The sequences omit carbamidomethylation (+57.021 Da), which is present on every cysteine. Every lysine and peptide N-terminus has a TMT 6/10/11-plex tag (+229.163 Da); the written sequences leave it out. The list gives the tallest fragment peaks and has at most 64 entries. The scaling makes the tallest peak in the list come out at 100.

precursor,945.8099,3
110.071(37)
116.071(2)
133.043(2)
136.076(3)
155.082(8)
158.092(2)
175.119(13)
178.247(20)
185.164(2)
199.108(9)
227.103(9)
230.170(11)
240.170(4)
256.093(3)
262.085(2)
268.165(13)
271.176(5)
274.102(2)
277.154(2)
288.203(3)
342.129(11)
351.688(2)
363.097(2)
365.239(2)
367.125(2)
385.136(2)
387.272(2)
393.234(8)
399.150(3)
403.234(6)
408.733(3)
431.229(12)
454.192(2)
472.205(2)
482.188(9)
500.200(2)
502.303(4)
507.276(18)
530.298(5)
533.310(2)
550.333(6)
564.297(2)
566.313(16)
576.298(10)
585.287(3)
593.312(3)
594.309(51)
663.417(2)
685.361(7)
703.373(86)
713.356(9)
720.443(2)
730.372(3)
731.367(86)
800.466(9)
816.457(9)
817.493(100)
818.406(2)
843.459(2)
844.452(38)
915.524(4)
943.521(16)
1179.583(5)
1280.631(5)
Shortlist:
* YNSHLVPEDGTLTCSDPGIYVLR [99%]
Modifications: only the fixed ones
Formula: C122[13C]4H196N31[15N]O40S
Bond coverage: 15 of 22
Taxon: Homo sapiens
Neutral mass: 2834.408 Da
Peak assignments:
110.071(37) <imm. H>
116.071(2) <?>
133.043(2) <imm. C(cam)>
136.076(3) <imm. Y>
155.082(8) <PG internal>
158.092(2) <y1-NH3>
175.119(13) <y1>
178.247(20) <?>
185.164(2) <?>
199.108(9) <PE-CO internal>
227.103(9) <PE internal>
230.170(11) <whole tag>
240.170(4) <?>
256.093(3) <DGT-H2O internal>
262.085(2) <TC internal>
268.165(13) <PGI internal>
271.176(5) <y2-NH3>
274.102(2) <DGT internal>
277.154(2) <IY internal>
288.203(3) <y2>
342.129(11) <PED internal>
351.688(2) <?>
363.097(2) <CSD internal>
365.239(2) <a1>
367.125(2) <?>
385.136(2) <?>
387.272(2) <y3>
393.234(8) <b1>
399.150(3) <PEDG internal>
403.234(6) <?>
408.733(3) <?>
431.229(12) <PGIY internal>
454.192(2) <?>
472.205(2) <?>
482.188(9) <?>
500.200(2) <PEDGT internal>
502.303(4) <?>
507.276(18) <b2>
530.298(5) <PGIYV internal>
533.310(2) <y4-NH3>
550.333(6) <y4>
564.297(2) <?>
566.313(16) <a3>
576.298(10) <b3-H2O>
585.287(3) <?>
593.312(3) <?>
594.309(51) <b3>
663.417(2) <y5>
685.361(7) <?>
703.373(86) <a4>
713.356(9) <b4-H2O>
720.443(2) <y6>
730.372(3) <?>
731.367(86) <b4>
800.466(9) <y7-NH3>
816.457(9) <a5>
817.493(100) <y7>
818.406(2) <?>
843.459(2) <?>
844.452(38) <b5>
915.524(4) <a6>
943.521(16) <b6>
1179.583(5) <y10>
1280.631(5) <y11>

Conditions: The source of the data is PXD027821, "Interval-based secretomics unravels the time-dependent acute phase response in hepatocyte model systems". The biological source of the sample is Homo sapiens. Sample details: material: secretome (cell culture supernatant). Digestion: trypsin. Instrument for these spectra: Q Exactive.